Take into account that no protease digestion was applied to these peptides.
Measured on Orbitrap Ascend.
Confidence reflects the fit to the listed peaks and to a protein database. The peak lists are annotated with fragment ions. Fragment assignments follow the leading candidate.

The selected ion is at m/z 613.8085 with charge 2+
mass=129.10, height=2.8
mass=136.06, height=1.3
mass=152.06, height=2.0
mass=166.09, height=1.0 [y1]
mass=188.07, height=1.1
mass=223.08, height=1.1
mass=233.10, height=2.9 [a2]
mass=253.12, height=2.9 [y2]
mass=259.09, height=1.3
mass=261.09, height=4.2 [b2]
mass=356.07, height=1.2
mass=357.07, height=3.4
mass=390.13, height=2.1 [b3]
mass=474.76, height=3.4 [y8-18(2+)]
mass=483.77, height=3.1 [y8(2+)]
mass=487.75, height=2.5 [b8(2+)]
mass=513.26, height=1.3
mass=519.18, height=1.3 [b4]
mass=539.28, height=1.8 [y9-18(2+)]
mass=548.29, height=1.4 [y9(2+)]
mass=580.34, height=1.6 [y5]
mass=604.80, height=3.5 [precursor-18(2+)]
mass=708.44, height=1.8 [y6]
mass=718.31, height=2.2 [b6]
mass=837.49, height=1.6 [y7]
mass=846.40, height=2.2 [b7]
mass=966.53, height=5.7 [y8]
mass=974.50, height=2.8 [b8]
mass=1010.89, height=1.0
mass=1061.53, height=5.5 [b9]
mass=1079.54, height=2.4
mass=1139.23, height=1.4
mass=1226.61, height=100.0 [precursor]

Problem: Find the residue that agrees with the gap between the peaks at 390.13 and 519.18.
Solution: Gap 129.05: glutamate (E), residue mass 129.04.

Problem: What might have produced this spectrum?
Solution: MEEEKAKKSF
ID confidence: 0.99

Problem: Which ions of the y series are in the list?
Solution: y1, y2, y5, y6, y7, y8 and y9.

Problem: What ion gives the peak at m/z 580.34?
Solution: The ion y5 gives the peak at m/z 580.34; it corresponds to the last 5 residues (AKKSF), charge 1+.